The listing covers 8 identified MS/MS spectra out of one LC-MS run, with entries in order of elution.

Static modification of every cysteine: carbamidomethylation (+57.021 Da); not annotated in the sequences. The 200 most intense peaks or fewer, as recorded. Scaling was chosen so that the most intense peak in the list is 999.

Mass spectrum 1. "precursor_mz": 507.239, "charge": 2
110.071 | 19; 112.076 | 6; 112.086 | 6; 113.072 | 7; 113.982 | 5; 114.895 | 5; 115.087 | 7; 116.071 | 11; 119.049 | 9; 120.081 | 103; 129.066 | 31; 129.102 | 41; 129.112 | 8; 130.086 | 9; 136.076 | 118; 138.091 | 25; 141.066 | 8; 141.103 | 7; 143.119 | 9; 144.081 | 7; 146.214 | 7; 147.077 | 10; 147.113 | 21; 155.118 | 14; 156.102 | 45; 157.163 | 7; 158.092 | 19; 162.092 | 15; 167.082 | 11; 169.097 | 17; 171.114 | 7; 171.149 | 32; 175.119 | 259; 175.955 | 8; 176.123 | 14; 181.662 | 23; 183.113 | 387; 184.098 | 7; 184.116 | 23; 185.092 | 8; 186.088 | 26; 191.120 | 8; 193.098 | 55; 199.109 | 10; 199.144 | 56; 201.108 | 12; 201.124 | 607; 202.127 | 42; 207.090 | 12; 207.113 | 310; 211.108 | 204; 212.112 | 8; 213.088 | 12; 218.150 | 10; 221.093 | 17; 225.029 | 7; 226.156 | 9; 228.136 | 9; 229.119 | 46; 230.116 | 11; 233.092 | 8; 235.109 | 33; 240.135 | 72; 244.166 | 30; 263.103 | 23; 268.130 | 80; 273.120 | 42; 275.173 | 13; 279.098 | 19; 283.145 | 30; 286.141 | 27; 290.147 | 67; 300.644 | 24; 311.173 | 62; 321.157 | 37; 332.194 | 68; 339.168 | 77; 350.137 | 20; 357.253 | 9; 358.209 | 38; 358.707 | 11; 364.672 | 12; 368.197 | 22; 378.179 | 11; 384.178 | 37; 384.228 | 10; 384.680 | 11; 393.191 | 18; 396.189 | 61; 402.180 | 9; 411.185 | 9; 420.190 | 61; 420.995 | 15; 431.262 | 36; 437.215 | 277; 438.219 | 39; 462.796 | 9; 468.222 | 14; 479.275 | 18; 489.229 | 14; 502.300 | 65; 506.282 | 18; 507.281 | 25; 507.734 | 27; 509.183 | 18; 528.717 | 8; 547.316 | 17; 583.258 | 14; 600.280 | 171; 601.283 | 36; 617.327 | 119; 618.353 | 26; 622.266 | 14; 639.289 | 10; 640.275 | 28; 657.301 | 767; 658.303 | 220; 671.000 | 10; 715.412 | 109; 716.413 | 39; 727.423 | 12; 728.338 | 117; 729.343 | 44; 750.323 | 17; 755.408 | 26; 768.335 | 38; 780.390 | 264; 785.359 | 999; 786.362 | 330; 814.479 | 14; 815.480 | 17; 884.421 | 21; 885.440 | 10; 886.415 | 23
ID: EVGAGYFDR
Probability: 99%
Alternatives: -
Fragment matches:
112.086 imm. R-NH3
120.081 imm. F
129.066 int(GA)
136.076 imm. Y
158.092 y1-NH3
175.119 y1
176.123 y1 13C
186.088 int(GAG)
193.098 int(GY-CO)
201.124 a2
202.127 a2 13C
211.108 b2-H2O
212.112 b2-H2O 13C
221.093 int(GY)
228.136 int(VGA)
229.119 b2
263.103 int(FD)
268.130 b3-H2O
273.120 y2-NH3
286.141 b3
290.147 y2
300.644 y4(2+)
339.168 b4-H2O
364.672 y6(2+)
384.178 y7-H2O(2+)
384.680 y7-H2O(2+) 13C
396.189 b5-H2O
420.190 y3-NH3
437.215 y3
438.219 y3 13C
583.258 y4-NH3
600.280 y4
601.283 y4 13C
639.289 y5-H2O
640.275 y5-NH3
657.301 y5
658.303 y5 13C
728.338 y6
729.343 y6 13C
768.335 y7-NH3
785.359 y7
786.362 y7 13C
884.421 y8
Probable co-eluting peptide: SFYDAVGGAK (2+), giving y1 147.113, y2 218.150, b2 235.109, y3 275.173, y4 332.194, y5 431.262, y6 502.300, y7 617.327, y8 780.390

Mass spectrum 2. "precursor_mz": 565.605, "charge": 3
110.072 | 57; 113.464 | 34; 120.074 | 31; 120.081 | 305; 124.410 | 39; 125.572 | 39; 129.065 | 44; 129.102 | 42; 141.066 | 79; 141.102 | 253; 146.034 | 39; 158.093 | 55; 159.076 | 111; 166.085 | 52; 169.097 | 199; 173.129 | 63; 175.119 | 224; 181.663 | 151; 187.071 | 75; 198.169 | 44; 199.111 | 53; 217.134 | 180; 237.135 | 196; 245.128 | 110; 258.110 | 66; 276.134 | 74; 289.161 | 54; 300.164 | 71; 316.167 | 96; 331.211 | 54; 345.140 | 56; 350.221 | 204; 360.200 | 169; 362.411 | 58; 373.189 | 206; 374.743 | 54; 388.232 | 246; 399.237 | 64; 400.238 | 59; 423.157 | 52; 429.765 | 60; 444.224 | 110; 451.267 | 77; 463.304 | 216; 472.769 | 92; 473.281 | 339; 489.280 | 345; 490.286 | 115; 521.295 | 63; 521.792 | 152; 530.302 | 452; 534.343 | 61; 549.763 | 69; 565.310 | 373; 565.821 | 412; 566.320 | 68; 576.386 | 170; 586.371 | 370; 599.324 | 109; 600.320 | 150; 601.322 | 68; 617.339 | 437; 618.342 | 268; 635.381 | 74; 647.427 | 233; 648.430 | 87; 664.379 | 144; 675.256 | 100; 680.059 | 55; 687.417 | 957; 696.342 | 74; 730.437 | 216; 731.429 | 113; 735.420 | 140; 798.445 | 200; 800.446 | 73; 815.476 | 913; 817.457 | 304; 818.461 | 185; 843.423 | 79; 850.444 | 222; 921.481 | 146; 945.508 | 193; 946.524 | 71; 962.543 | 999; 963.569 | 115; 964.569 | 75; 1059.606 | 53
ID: SDQSEQVADAVNYLR
Probability: 90%
Alternatives: -
Fragment matches:
158.093 y1-NH3
175.119 y1
451.267 y3
664.379 y5
675.256 b6
735.420 y6
850.444 y7
921.481 y8
Probable co-eluting peptide: VHLLLATQSLQTGGVR (3+), giving b2 237.135, y3 331.211, b3 350.221, y4 388.232, b4 463.304, y5 489.280, b5 576.386, y6 617.339, b6 647.427, y8 817.457, y9 945.508, b9 963.569

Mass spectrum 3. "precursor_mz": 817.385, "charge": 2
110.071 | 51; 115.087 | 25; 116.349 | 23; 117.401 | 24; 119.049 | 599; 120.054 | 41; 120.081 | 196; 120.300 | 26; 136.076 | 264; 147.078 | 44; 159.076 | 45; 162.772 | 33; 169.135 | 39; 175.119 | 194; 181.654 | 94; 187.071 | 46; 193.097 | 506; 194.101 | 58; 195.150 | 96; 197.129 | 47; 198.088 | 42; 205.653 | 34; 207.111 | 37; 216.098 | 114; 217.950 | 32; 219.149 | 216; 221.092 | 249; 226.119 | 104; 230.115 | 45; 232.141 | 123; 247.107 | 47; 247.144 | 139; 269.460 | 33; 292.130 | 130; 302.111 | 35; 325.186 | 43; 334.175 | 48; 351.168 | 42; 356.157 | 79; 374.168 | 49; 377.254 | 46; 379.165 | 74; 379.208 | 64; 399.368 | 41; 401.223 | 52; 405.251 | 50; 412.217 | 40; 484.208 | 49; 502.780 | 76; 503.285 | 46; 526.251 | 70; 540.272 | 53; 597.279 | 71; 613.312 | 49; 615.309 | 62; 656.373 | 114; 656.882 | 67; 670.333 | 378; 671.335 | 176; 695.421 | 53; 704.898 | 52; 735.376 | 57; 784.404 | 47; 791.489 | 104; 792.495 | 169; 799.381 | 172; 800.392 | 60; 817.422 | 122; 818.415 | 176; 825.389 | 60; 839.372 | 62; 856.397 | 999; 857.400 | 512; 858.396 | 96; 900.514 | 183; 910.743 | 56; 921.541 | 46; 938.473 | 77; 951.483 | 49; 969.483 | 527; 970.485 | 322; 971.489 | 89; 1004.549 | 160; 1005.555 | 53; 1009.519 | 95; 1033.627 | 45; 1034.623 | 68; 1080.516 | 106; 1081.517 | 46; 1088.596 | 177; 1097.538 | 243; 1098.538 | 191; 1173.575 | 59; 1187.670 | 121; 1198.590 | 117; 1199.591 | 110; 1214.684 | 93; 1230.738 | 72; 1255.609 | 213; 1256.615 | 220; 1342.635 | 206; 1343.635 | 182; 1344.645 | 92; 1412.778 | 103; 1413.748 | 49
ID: GYASGTQLGEGSFFGR
Probability: 99%
Alternatives: -
Fragment matches:
120.081 imm. F
136.076 imm. Y
159.076 int(AS)
175.119 y1
187.071 int(GE)
193.097 a2
194.101 a2 13C
198.088 int(ASG-H2O)
216.098 int(ASG)
221.092 b2
230.115 int(TQ)
232.141 y2
292.130 b3
351.168 a4
374.168 int(SGTQ)
379.165 b4
379.208 y3
540.272 y10-H2O(2+)
613.312 y5
670.333 y6
671.335 y6 13C
799.381 y7
800.392 y7 13C
839.372 y8-NH3
856.397 y8
857.400 y8 13C
858.396 y8 13C2
969.483 y9
970.485 y9 13C
971.489 y9 13C2
1080.516 y10-NH3
1081.517 y10-NH3 13C
1097.538 y10
1098.538 y10 13C
1198.590 y11
1199.591 y11 13C
1255.609 y12
1256.615 y12 13C
1342.635 y13
1343.635 y13 13C
1344.645 y13 13C2

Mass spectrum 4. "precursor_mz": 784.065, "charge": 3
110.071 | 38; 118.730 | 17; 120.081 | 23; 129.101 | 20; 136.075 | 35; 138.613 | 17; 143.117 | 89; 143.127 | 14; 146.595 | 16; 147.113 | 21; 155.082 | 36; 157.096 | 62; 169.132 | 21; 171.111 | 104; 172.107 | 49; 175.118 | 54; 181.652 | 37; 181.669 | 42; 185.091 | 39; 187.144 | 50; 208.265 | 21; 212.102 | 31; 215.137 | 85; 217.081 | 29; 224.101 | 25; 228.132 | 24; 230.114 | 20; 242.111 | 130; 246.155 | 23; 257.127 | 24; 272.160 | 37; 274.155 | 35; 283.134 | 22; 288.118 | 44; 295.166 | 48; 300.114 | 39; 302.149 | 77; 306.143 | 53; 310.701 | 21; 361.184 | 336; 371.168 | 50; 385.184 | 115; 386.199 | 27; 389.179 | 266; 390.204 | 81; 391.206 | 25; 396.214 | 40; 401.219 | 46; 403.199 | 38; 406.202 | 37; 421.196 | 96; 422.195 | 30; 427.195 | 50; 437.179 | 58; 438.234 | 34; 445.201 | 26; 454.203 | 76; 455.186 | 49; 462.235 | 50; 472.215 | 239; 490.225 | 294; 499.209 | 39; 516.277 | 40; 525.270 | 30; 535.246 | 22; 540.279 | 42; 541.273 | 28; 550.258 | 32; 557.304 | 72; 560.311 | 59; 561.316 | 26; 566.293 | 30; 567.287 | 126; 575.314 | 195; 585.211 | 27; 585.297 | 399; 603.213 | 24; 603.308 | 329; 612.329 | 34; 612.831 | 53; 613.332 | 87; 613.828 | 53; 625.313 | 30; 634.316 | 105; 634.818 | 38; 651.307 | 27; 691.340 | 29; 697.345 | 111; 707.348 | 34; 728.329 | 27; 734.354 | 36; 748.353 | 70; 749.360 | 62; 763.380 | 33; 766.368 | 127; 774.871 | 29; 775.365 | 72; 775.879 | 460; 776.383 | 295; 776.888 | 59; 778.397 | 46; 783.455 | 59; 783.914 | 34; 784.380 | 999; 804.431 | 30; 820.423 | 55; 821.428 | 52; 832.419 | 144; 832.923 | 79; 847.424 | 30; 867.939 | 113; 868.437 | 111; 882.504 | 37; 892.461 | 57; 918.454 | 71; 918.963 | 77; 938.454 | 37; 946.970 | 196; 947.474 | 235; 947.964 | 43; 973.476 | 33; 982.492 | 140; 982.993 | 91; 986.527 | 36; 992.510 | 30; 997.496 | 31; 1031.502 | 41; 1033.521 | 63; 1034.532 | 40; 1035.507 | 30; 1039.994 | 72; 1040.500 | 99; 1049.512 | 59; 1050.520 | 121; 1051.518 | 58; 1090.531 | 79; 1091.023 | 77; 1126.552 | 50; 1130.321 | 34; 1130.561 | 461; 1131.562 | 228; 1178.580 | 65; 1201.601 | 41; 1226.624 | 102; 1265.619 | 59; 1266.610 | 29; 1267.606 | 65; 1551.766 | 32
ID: VATDAGTALPWHPGQVTLEGSSR
Probability: 99%
Alternatives: -
Fragment matches:
110.071 imm. H
143.117 a2
171.111 b2
175.118 y1
272.160 b3
288.118 int(ATD)
386.199 int(GQVT)
389.179 y4-NH3
406.202 y4
421.196 int(PWH)
422.195 int(PWH) 13C
535.246 y5
625.313 y12-H2O(2+)
634.316 y12(2+)
634.818 y12(2+) 13C
775.879 y14(2+)
776.383 y14(2+) 13C
776.888 y14(2+) 13C2
778.397 parent-NH3(3+)
832.419 y15(2+)
832.923 y15(2+) 13C
867.939 y16(2+)
868.437 y16(2+) 13C
918.454 y17(2+)
918.963 y17(2+) 13C
938.454 y18-NH3(2+)
946.970 y18(2+)
947.474 y18(2+) 13C
973.476 y19-H2O(2+)
982.492 y19(2+)
982.993 y19(2+) 13C
992.510 b20-H2O(2+)
1031.502 y20-NH3(2+)
1033.521 y10
1034.532 y10 13C
1039.994 y20(2+)
1040.500 y20(2+) 13C
1090.531 y21(2+)
1091.023 y21(2+) 13C
1130.561 y11
1131.562 y11 13C
1267.606 y12

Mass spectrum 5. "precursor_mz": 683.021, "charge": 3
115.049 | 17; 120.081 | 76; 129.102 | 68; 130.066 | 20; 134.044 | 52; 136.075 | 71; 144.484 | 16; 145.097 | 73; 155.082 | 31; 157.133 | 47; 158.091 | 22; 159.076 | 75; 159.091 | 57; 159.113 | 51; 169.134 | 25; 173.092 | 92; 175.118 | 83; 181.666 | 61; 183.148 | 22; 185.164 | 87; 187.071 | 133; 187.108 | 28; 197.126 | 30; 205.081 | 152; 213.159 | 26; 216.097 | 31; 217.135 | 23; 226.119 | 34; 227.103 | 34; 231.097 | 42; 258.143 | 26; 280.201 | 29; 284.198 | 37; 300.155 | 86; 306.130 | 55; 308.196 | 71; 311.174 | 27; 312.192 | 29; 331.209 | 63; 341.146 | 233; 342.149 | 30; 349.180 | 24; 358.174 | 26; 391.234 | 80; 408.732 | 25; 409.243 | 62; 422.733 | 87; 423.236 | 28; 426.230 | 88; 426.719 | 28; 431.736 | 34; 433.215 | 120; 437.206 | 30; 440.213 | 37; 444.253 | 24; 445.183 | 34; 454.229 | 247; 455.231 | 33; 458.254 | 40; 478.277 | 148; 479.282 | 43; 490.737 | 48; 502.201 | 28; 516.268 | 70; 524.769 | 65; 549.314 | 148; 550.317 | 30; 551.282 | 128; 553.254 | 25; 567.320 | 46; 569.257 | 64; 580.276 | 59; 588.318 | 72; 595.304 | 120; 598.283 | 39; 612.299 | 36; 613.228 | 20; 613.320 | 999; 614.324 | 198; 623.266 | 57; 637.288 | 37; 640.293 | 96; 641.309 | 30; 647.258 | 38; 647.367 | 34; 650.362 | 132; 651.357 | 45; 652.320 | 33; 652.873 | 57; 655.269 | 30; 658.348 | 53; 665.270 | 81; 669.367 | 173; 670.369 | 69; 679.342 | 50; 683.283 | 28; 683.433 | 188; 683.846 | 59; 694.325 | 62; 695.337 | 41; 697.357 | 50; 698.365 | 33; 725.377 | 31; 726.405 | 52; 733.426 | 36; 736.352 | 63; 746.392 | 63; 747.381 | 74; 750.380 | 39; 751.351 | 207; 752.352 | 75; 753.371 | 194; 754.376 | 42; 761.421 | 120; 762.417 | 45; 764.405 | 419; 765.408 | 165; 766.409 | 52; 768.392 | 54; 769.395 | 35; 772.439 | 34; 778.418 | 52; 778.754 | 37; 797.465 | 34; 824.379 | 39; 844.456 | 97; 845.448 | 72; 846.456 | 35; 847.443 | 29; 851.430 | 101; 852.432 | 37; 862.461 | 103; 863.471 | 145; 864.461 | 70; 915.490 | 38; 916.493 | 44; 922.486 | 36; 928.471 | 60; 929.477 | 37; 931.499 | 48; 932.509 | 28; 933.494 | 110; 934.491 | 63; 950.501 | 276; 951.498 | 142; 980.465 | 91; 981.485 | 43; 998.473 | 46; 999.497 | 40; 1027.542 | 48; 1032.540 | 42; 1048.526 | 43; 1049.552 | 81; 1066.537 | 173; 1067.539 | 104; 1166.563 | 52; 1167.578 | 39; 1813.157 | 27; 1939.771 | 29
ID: VGTPNEVATEVSVNTAFGVR
Probability: 99%
Alternatives: -
Fragment matches:
120.081 imm. F
129.102 a2
158.091 y1-NH3
175.118 y1
258.143 b3
300.155 int(EVA)
331.209 y3
341.146 int(PNE)
342.149 int(PNE) 13C
440.213 int(PNEV)
478.277 y4
479.282 y4 13C
549.314 y5
550.317 y5 13C
580.276 b6-H2O
598.283 b6
612.299 int(PNEVAT)
650.362 y6
679.342 b7-H2O
697.357 b7
698.365 b7 13C
746.392 y7-H2O
747.381 y7-NH3
750.380 b8-H2O
764.405 y7
765.408 y7 13C
766.409 y7 13C2
768.392 b8
769.395 b8 13C
851.430 b9-H2O
852.432 b9-H2O 13C
863.471 y8
950.501 y9
951.498 y9 13C
980.465 b10-H2O
998.473 b10
1032.540 y10-NH3
1166.563 b12-H2O

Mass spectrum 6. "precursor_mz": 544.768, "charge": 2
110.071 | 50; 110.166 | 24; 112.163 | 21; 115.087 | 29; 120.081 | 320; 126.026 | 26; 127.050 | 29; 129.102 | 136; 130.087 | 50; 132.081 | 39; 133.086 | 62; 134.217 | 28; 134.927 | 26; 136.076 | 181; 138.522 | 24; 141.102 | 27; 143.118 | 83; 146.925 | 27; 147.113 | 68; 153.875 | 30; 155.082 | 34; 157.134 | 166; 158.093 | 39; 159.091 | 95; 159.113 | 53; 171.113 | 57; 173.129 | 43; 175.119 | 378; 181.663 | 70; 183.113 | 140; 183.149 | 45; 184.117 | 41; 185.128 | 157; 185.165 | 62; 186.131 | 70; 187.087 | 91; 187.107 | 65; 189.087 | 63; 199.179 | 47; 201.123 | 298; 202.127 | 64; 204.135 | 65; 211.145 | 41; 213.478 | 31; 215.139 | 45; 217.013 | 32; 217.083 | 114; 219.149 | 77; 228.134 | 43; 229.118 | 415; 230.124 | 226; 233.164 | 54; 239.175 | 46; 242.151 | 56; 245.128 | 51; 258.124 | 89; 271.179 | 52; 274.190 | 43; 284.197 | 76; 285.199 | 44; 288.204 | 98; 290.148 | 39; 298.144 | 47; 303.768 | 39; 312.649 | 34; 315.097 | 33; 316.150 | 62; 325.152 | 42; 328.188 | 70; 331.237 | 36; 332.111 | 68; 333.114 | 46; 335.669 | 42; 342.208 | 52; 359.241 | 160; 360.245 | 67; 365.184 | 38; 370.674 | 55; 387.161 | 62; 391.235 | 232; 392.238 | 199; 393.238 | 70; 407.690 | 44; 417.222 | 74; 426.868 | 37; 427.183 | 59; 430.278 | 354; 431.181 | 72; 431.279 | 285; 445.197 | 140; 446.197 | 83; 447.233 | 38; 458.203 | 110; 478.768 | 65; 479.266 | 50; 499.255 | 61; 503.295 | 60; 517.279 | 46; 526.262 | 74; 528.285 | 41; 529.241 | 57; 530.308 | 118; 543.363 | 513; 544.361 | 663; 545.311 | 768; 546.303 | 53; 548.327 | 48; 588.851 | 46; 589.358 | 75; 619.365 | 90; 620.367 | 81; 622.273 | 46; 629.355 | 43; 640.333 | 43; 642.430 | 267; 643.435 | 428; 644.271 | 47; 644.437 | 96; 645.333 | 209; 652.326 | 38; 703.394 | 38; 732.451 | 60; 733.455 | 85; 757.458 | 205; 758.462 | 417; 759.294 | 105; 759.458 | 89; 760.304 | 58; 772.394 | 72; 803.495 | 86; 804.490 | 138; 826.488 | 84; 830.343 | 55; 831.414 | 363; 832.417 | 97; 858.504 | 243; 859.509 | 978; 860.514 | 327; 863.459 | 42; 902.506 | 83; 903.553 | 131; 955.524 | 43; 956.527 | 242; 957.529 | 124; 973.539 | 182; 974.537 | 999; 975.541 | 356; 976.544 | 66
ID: AWWDLAGNR
Probability: 90%
Alternatives: -
Fragment matches:
158.093 y1-NH3
159.091 imm. W
175.119 y1
258.124 b2
417.222 y4
530.308 y5
645.333 y6
831.414 y7
832.417 y7 13C
Probable co-eluting peptide: IDTDVLAALR (2+), giving b2 229.118, y2 288.204, y3 359.241, y4 430.278, b4 445.197, y5 543.363, y6 642.430, y7 757.458, y8 858.504, y9 973.539

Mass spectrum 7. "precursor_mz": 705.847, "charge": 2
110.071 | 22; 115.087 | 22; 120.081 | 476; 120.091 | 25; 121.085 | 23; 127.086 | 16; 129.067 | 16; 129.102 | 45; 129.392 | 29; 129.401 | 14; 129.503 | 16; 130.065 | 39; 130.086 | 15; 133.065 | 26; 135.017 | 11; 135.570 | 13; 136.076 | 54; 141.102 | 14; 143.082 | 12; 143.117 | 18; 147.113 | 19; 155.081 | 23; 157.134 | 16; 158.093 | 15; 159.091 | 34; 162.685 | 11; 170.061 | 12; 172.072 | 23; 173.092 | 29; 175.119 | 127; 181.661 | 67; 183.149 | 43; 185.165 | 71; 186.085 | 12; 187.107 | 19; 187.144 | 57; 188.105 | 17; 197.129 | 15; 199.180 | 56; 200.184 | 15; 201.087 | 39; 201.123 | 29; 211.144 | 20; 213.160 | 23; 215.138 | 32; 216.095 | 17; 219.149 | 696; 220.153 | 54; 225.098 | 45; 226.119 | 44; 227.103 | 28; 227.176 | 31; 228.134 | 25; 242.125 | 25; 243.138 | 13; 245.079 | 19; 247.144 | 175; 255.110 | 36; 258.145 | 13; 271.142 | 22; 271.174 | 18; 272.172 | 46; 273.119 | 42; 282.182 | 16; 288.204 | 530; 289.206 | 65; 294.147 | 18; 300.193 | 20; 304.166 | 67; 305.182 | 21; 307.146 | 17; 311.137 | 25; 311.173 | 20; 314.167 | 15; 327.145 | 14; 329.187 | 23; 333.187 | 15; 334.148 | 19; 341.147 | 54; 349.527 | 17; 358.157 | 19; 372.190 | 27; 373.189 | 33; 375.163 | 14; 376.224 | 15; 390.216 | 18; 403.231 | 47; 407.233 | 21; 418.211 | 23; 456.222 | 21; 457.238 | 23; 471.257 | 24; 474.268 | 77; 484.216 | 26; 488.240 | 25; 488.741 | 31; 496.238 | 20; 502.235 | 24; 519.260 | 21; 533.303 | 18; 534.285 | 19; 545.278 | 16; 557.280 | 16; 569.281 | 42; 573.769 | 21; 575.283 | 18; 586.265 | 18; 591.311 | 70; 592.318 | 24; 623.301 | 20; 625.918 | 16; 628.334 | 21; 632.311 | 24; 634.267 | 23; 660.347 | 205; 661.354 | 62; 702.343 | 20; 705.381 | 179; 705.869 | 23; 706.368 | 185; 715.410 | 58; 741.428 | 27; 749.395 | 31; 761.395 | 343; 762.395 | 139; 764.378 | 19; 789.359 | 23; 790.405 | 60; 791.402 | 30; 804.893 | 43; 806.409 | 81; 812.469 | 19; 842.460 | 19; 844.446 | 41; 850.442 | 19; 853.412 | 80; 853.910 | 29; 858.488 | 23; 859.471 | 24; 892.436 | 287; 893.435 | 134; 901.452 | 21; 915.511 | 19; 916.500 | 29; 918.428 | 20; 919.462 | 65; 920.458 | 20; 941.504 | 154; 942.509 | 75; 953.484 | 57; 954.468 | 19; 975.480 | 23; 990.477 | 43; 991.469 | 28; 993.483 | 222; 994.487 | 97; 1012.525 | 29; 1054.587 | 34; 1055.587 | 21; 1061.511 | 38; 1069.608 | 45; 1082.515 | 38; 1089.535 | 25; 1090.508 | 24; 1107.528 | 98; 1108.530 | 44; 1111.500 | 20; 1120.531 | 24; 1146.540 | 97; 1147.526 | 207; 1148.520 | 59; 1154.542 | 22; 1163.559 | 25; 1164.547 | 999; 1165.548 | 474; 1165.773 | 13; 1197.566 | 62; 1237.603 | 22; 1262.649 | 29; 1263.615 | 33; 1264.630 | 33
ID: FVGNTMTWADLR
Probability: 99%
Alternatives: -
Fragment matches:
120.081 imm. F
121.085 imm. F 13C
158.093 y1-NH3
159.091 imm. W
172.072 int(GN)
175.119 y1
219.149 a2
220.153 a2 13C
247.144 b2
255.110 int(GNT-H2O)
271.142 int(VGN)
271.174 y2-NH3
273.119 int(GNT)
288.204 y2
289.206 y2 13C
304.166 b3
372.190 int(VGNT)
390.216 a4
403.231 y3
418.211 b4
457.238 y4-NH3
474.268 y4
488.240 y8-H2O(2+)
488.741 y8-H2O(2+) 13C
502.235 b5-NH3
519.260 b5
573.769 y10-H2O(2+)
623.301 y11-H2O(2+)
632.311 y11(2+)
660.347 y5
661.354 y5 13C
761.395 y6
762.395 y6 13C
892.436 y7
893.435 y7 13C
975.480 y8-H2O
993.483 y8
994.487 y8 13C
1090.508 y9-NH3
1107.528 y9
1108.530 y9 13C
1146.540 y10-H2O
1147.526 y10-NH3
1148.520 y10-NH3 13C
1164.547 y10
1165.548 y10 13C
1263.615 y11
Probable co-eluting peptide: TRLEQLAELAAEAQGSAASAK (3+), giving y1 147.113, y3 305.182, y6 534.285, y7 591.311, b6 741.428, y9 790.405, b7 812.469, b8 941.504, b9 1054.587

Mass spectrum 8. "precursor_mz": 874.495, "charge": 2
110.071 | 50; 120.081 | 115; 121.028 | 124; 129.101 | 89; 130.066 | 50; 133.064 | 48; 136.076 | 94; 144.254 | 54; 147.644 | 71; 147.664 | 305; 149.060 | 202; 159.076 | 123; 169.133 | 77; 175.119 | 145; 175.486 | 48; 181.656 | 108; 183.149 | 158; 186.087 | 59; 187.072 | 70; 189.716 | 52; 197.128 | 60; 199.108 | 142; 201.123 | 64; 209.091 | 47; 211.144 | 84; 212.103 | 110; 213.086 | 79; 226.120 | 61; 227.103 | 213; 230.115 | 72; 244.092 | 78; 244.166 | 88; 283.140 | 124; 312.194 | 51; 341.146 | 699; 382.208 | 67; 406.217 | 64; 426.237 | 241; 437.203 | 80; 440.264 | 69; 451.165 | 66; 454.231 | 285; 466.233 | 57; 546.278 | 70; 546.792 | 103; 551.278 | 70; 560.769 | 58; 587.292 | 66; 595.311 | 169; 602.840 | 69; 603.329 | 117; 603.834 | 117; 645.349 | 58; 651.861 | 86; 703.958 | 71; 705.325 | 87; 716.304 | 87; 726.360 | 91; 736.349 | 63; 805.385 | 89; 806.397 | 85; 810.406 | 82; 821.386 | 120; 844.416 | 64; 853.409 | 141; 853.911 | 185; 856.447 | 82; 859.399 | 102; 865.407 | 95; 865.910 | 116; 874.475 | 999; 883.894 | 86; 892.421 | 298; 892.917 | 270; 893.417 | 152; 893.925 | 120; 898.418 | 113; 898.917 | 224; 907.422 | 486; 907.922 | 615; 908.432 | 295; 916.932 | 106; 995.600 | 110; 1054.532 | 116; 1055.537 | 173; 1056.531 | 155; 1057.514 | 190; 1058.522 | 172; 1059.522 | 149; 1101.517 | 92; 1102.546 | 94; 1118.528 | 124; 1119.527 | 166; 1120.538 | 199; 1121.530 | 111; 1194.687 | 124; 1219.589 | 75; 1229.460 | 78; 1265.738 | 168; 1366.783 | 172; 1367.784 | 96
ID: NPAVTAQAAATLHLLTR
Probability: 90%
Alternatives: -
Fragment matches:
110.071 imm. H
175.119 y1
212.103 b2
283.140 b3
382.208 b4
466.233 b5-NH3
995.600 y9
1194.687 y11
1265.738 y12
1366.783 y13
1367.784 y13 13C

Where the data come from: The sample material stems from Mycobacterium tuberculosis H37Rv. Cleaved with trypsin. Instrument used: Orbitrap Eclipse.